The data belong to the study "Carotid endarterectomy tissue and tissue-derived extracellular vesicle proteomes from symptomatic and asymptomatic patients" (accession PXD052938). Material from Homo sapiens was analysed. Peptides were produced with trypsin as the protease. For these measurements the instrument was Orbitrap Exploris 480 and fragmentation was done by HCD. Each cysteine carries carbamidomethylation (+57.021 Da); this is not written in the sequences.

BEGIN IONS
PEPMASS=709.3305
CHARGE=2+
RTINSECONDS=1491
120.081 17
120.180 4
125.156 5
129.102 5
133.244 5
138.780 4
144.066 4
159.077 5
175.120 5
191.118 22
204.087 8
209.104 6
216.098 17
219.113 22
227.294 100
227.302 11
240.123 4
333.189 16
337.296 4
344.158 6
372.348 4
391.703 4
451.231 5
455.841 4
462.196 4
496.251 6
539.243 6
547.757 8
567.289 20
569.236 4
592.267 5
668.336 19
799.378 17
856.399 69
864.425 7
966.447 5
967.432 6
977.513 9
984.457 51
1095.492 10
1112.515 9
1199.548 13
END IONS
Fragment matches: imm. F 120.081, int. AS 159.077, y1 175.120, a2 191.118, int. SQ 216.098, b2 219.113, y3 333.189, int. SQQ 344.158, y4 496.251, y10-18^2 547.757, y5 567.289, y6 668.336, y7 799.378, y8 856.399, y9-18 966.447, y9-17 967.432, y9 984.457, y10-17 1095.492, y10 1112.515, y11 1199.548
Sequences that fit:
#1 FASQQGMTAYGTR [0.99]
Molecular formula: C60H92N18O20S
Calculated monoisotopic mass: 1416.6456 Da
Bonds covered: 10 of 12
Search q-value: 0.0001
Precursor neutral mass: 1416.646 Da